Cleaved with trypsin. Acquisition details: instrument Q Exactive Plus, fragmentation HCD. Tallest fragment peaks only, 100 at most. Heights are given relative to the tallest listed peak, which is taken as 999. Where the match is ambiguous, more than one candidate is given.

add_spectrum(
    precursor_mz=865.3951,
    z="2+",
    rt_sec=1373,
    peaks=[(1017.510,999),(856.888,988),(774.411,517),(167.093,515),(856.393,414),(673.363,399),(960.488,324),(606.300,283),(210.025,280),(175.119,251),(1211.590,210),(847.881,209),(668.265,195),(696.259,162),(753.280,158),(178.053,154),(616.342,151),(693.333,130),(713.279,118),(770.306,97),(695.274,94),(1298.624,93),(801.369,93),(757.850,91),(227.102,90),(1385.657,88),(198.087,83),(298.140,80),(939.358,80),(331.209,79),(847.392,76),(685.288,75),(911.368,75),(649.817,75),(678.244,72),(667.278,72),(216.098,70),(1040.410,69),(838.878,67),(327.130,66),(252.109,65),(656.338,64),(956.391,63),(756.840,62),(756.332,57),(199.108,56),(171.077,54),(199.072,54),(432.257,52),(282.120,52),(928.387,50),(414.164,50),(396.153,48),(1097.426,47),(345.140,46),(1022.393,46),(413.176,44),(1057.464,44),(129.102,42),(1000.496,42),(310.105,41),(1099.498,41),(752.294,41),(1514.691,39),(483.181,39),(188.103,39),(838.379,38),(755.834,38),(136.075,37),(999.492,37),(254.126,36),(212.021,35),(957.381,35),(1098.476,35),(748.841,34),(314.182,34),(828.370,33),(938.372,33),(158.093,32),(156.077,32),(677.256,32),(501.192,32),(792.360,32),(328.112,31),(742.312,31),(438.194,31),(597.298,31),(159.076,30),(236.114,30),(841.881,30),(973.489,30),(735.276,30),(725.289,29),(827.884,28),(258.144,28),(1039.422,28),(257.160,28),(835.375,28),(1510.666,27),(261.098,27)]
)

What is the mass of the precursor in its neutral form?
Taking the proton mass 1.00728 off the m/z and then multiplying by 2 gives 1728.776 Da.

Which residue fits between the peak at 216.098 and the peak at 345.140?
The distance between the peaks is 129.042, which fits the residue mass of glutamate (E), 129.043.

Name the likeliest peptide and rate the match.
QSESSH(+57.02)GWTGPSTGVR (probable)

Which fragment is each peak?
  158.093 y1-NH3
  159.076 internal-TG
  175.119 y1
  188.103 a2
  198.087 b2-H2O
  199.072 b2-NH3
  216.098 b2
  252.109 internal-H(+57.02)G
  254.126 internal-SH(+57.02)-CO
  257.160 y2-NH3
  258.144 internal-TGV
  282.120 internal-SH(+57.02)
  314.182 y3-NH3
  327.130 b3-H2O
  328.112 b3-NH3
  331.209 y3
  345.140 b3
  414.164 b4-H2O
  432.257 y4
  501.192 b5-H2O
  597.298 y11-H2O++
  606.300 y11++
  616.342 y6
  649.817 y12++
  656.338 y7-NH3
  673.363 y7
  685.288 a6
  693.333 y13++
  695.274 b6-H2O
  696.259 b6-NH3
  713.279 b6
  742.312 a7
  748.841 y14-H2O++
  752.294 b7-H2O
  753.280 b7-NH3
  757.850 y14++
  770.306 b7
  774.411 y8
  792.360 y15-H2O++
  801.369 y15++
  856.393 precursor-H2O++
  856.888 precursor-NH3++
  928.387 a8
  938.372 b8-H2O
  939.358 b8-NH3
  956.391 b8
  960.488 y9
  999.492 y10-H2O
  1000.496 y10-H2O 13C
  1017.510 y10
  1039.422 b9-H2O
  1040.410 b9-NH3
  1097.426 b10-NH3
  1211.590 y11
  1298.624 y12
  1385.657 y13
  1514.691 y14

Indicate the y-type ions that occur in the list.
y1, y3, y4, y6, y7, y8, y9, y10, y11, y12, y13, y14 and y15.

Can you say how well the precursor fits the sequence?
By calculation the m/z is 865.3981, which means an error of -3.4 ppm.

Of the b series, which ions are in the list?
b2, b3, b6, b7 and b8.